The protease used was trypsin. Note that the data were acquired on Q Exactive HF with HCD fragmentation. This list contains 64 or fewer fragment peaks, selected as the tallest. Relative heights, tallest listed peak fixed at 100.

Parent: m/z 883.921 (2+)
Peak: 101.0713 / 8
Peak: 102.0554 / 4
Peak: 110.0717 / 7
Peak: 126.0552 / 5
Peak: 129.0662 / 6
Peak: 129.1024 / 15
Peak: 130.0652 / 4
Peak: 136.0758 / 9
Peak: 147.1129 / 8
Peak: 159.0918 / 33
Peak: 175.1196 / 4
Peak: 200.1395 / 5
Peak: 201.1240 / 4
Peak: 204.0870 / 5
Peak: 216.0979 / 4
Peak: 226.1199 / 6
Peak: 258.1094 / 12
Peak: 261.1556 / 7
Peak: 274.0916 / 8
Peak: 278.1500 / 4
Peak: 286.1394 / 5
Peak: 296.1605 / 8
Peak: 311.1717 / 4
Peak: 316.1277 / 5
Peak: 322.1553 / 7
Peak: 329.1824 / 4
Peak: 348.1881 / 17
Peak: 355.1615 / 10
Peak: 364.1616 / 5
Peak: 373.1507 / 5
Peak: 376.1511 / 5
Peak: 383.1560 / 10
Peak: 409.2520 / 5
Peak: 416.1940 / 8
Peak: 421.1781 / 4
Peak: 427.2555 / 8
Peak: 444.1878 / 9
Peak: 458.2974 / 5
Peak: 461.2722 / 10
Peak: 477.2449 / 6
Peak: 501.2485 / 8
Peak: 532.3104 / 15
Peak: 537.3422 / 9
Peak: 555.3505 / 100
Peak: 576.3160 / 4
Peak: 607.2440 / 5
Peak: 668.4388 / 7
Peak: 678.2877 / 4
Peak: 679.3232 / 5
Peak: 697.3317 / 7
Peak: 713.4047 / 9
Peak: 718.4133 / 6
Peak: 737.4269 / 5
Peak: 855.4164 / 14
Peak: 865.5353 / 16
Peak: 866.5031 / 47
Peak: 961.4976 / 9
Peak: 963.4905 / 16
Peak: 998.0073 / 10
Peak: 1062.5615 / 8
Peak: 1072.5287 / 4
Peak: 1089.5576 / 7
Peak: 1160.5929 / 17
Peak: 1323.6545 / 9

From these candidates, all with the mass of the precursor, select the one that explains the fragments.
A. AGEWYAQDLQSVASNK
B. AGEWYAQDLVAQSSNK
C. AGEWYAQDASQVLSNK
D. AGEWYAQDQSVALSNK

The peptide is AGEWYAQDQSVALSNK (D). b and y ions matched in the spectrum: 12 for A, 12 for B, 13 for C and 15 for D.

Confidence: 0.99
Labelled peaks: y1 = 147.1129, y2 = 261.1556, y3 = 348.1881, y4 = 461.2722, y5 = 532.3104, y7 = 718.4133, y9 = 961.4976, y10 = 1089.5576, y11 = 1160.5929, y12 = 1323.6545, b2 = 129.0662, b3 = 258.1094, b4 = 444.1878, b5 = 607.2440, b6 = 678.2877, y1-18 = 129.1024, y10-17 = 1072.5287, a2 = 101.0713, a4 = 416.1940, internal-GEW = 373.1507, E immonium = 102.0554, Y immonium = 136.0758, W immonium = 159.0918